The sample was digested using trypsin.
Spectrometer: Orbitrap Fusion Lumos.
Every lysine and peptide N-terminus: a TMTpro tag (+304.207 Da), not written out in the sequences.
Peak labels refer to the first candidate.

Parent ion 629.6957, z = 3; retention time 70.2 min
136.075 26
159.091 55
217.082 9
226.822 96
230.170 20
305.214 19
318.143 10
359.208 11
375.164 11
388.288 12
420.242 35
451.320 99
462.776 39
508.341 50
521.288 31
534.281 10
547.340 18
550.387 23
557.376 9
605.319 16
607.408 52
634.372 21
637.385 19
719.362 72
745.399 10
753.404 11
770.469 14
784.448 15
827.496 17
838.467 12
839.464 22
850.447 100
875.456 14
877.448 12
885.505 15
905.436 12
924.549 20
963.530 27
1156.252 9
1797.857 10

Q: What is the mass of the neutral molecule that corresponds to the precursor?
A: From (m/z − 1.00728) × 3 we get 1886.065 Da.

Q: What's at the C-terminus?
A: K, lysine.

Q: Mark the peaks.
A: 451.320 (y1 +K) | 550.387 (y2 +V) | 607.408 (y3 +G) | 770.469 (y4 +Y) | 827.496 (y5 +G) | 924.549 (y6 +P) | 462.776 (y6^2+) | 420.242 (b1 +N(+0.98)) | 521.288 (b2 +T) | 634.372 (b3 +L) | 850.447 (b5 +TD) | 963.530 (b6 +I) | 217.082 (int(TD)) | 318.143 (int(PGY)) | 375.164 (int(PGYG)) | 136.075 (Imm-Y) | 305.214 (intact tag)

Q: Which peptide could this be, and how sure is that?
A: N(+0.98)TLTDIPGYGVK, probability 0.99

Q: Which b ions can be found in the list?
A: b1, b2, b3, b5 and b6.